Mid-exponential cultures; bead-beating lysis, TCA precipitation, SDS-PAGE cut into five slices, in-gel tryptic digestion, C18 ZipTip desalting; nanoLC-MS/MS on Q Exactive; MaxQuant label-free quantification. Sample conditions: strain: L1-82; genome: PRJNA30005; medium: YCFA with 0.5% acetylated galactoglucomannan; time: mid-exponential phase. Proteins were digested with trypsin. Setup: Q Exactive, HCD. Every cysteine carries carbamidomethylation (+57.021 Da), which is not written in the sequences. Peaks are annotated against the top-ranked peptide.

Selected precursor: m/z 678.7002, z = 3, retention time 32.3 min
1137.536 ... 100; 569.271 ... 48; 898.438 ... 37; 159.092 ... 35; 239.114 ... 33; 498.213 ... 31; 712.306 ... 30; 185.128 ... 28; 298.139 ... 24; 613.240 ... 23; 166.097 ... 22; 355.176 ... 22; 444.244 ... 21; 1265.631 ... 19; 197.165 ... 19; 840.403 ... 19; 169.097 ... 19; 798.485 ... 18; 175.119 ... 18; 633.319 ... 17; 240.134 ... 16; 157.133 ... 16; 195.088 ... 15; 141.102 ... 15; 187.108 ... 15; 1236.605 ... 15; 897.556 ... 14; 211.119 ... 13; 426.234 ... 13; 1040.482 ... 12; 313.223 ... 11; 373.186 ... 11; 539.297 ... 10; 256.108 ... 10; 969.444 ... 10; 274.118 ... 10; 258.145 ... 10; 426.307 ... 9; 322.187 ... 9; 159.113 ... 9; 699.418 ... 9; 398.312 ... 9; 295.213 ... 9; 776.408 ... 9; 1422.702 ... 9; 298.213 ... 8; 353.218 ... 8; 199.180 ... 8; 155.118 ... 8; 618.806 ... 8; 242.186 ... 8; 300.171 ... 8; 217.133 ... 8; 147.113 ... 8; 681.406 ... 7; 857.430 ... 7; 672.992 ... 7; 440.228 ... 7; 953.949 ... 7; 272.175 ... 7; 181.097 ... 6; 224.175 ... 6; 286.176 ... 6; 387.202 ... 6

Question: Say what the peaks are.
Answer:
y1	175.119
y3	498.213
y4	613.240
y5	712.306
y6	840.403
y7	969.444
y8	1040.482
y9	1137.536
y9^2	569.271
y10	1236.605
y10^2	618.806
y12	1422.702
b2	242.186
b3	313.223
b4	426.307
b6	699.418
b7	798.485
b8	897.556
b2-H2O	224.175
b3-H2O	295.213
b6-H2O	681.406
a4	398.312
internal-PA-CO	141.102
internal-LA-CO	157.133
internal-SV-CO	159.113
internal-PA	169.097
internal-LA	185.128
internal-SV	187.108
internal-EK-H2O	240.134
internal-WS-H2O	256.108
internal-EK	258.145
internal-LW-CO	272.175
internal-WS	274.118
internal-SVV	286.176
internal-PAE	298.139
internal-LAL	298.213
internal-LW	300.171
internal-WSV-H2O	355.176
internal-WSV	373.186
internal-LWS	387.202
internal-PAEK	426.234
Imm-W	159.092

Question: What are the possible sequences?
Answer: KLALWSVVPAEKVDCYR
Reliability: firm, 99%

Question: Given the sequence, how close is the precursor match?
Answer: Calc. m/z 678.6995, error +1.0 ppm.

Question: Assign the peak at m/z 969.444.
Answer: The ion at m/z 969.444 is y7, corresponding to the last 7 residues (EKVDCYR), charge 1+.